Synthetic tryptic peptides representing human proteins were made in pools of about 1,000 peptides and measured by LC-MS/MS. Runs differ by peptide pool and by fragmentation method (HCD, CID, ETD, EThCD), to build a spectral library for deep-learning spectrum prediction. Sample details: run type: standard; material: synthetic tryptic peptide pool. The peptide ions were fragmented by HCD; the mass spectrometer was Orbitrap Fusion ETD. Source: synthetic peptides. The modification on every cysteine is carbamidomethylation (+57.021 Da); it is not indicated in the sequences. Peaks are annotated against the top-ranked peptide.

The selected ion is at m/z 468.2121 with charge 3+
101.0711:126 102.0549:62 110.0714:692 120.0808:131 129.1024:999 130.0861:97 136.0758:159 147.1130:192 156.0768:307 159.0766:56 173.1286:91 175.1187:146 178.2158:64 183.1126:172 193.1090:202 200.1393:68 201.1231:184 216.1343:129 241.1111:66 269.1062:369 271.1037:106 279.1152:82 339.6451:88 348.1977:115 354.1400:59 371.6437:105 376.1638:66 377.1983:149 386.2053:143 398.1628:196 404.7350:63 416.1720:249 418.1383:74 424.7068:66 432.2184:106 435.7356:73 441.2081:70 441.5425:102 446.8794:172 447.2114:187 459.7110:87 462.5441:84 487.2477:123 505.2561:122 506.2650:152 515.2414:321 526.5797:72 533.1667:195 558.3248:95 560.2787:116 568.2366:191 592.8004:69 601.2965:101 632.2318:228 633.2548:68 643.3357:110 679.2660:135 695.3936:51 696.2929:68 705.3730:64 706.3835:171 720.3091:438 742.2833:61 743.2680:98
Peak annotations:
m/z 101.0711: immonium Q
m/z 110.0714: immonium H
m/z 120.0808: immonium F
m/z 156.0768: y1
m/z 241.1111: a2
m/z 269.1062: b2
m/z 271.1037: y2
m/z 354.1400: y3-CH4SO
m/z 371.6437: y6-H2O^2+
m/z 377.1983: b6-H2O^2+
m/z 386.2053: b6^2+
m/z 398.1628: b3-H2O
m/z 416.1720: b3
m/z 418.1383: y3
m/z 435.7356: b7^2+
m/z 446.8794: precursor-CH4SO^3+
m/z 447.2114: precursor-CH4SO^3+ iso1
m/z 462.5441: precursor-NH3^3+
m/z 487.2477: a4
m/z 515.2414: b4
m/z 533.1667: y4
m/z 568.2366: y5-CH4SO
m/z 632.2318: y5
m/z 643.3357: b5
m/z 696.2929: y6-CH4SO
m/z 742.2833: y6-H2O
m/z 743.2680: y6-NH3
Putative peptide: HMFVKQVDM(+15.99)DH
How sure: firm, 99%
Cleavage: one end was not made by the enzyme; Residues the ladder does not order: H1-M2